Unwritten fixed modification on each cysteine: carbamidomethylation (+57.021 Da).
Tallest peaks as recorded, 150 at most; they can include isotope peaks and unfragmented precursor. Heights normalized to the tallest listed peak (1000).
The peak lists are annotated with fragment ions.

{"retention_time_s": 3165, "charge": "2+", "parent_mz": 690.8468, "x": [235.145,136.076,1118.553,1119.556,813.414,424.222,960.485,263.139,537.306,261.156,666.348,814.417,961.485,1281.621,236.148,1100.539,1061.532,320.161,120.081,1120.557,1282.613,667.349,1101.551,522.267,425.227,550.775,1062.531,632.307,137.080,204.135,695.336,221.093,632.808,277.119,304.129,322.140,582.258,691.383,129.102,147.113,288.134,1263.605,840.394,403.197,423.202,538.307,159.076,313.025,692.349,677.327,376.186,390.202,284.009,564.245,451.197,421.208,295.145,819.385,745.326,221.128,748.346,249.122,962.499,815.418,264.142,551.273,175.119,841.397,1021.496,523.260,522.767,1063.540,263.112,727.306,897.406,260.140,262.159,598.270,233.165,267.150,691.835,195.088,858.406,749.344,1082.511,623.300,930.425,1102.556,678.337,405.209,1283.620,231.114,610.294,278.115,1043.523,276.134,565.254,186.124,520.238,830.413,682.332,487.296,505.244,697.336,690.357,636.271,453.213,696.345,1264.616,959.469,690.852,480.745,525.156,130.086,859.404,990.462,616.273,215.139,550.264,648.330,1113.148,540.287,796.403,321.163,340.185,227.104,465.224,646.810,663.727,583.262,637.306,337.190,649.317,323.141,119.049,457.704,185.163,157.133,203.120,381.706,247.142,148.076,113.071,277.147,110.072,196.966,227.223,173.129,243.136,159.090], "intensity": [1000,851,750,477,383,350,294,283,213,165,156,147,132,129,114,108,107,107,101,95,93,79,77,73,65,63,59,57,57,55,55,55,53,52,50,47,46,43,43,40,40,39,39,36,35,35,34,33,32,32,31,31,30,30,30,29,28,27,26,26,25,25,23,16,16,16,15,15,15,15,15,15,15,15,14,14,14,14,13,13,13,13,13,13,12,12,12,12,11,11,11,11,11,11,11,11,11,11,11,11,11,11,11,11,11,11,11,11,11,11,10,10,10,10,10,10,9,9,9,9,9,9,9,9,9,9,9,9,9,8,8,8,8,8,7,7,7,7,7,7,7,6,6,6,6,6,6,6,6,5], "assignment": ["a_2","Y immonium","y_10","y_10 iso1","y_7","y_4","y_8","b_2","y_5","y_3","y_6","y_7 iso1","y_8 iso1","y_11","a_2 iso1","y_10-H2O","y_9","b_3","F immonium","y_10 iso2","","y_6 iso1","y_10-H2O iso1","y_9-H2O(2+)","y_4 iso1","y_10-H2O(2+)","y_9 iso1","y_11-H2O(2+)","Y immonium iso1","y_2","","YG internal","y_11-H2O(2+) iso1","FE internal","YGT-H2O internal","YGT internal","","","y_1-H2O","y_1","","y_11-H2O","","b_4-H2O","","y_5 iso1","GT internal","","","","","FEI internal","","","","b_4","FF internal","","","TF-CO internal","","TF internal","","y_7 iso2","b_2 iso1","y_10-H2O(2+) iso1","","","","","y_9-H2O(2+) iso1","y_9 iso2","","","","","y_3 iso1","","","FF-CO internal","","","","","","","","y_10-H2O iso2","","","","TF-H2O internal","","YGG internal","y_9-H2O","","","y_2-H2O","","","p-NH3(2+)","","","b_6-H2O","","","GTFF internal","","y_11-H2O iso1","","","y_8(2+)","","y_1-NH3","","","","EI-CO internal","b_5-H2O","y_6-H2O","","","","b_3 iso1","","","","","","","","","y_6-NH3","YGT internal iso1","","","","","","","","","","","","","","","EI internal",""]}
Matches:
* VYGTFFEIYGGK: confident, 99%
Mods: none | Chemical formula: C68H93N13O18 | Precursor error: +2.1 ppm | Bonds covered: 11 of 11 | Source protein: Kinesin-like protein KIF2B (KIF2B, Q8N4N8)

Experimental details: Organism of origin: Homo sapiens. Digestion enzyme: trypsin. Fragmented by HCD.